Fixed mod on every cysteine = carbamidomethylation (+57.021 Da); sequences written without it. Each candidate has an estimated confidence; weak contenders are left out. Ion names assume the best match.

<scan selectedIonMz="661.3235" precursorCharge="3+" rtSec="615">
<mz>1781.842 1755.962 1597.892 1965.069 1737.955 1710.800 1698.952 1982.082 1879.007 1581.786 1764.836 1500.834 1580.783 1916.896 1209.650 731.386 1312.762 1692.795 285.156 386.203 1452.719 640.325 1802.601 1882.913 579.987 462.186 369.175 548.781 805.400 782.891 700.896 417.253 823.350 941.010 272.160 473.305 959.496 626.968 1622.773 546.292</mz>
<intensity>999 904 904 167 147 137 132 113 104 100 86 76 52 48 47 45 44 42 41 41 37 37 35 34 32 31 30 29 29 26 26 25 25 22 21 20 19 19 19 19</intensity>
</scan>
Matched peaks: y3 = 417.253; y4 = 546.292; y6 = 731.386; y8 = 959.496; y9^2 = 548.781; y10 = 1209.650; y12 = 1452.719; y13 = 1581.786; y14 = 1710.800; y15 = 1781.842; b3 = 272.160; y14-H2O = 1692.795; y15-NH3 = 1764.836
Candidate: TVAEEDQLHLDGQENKR
Confidence in the match: 99%
PTMs: none
Theoretical neutral mass: 1980.9501 Da
Mass error: -0.7 ppm
Share of listed intensity explained: 34%
Bond coverage: 10 of 16
Residues the ladder does not order: T1-V2, D6-Q7, L10-D11, G12-Q13, N15-R17

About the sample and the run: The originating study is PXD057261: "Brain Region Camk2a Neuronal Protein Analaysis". The sample was sourced from Mus musculus. Brain tissue sonicated in urea/SDS lysis buffer, lipid and nucleic acid removal, pre-clearing, enrichment of azide-labelled proteins on DBCO agarose beads, digestion, desalting; nanoElute C18 25 cm, 32 min gradient, timsTOF Pro DDA-PASEF. Conditions of this sample: extract: BONCAT-labelled protein enrichment (DBCO beads). Protease used: trypsin. What were the spectra measured on? timsTOF Pro.